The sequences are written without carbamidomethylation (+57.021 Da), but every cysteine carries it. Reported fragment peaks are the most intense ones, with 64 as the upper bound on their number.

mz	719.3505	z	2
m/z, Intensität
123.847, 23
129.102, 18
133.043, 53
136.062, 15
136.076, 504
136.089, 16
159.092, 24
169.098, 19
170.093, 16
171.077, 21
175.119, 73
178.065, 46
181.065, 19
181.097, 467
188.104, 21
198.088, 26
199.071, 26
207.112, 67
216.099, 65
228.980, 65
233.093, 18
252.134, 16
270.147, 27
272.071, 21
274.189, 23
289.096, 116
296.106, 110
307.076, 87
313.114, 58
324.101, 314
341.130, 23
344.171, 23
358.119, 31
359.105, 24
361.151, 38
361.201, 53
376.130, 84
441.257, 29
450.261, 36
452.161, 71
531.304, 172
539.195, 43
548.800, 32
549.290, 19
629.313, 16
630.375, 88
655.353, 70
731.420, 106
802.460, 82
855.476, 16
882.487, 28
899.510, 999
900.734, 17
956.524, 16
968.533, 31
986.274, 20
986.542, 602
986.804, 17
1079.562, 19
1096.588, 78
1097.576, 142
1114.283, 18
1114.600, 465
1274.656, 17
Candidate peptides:
#1 YCQSPATVGLWR	99%
Chemical formula: C64H96N18O18S
Calculated mass: 1436.6871 Da
Precursor error: -0.4 ppm
Share of listed intensity explained: 78%
Bond coverage: 9 of 11
Residues the ladder does not order: Y1-C2, G9-L10
Peak identities: imm. C(cam) = 133.043, imm. Y = 136.076, imm. W = 159.092, int PA = 169.098, y1 = 175.119, int QS-CO = 188.104, int QS-H2O = 198.088, int QS = 216.099, int PAT-H2O = 252.134, int PAT = 270.147, int CQ = 289.096, a2 = 296.106, b2 = 324.101, y2-NH3 = 344.171, int CQS-H2O = 358.119, y2 = 361.201, int CQS = 376.130, y8-H2O^2+ = 441.257, y8^2+ = 450.261, b3 = 452.161, y4 = 531.304, b4 = 539.195, y10-H2O^2+ = 548.800, y10-NH3^2+ = 549.290, y11-NH3^2+ = 629.313, y5 = 630.375, y6 = 731.420, y7 = 802.460, y8-NH3 = 882.487, y8 = 899.510, y9-H2O = 968.533, y9 = 986.542, y10-H2O = 1096.588, y10-NH3 = 1097.576, y10 = 1114.600

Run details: Conditions of this sample: organism: Metallosphaera javensis; material: whole cells; treatment: none (host monoculture). Protein cleavage by trypsin. For these measurements the instrument was Orbitrap Exploris 480 and fragmentation was done by HCD.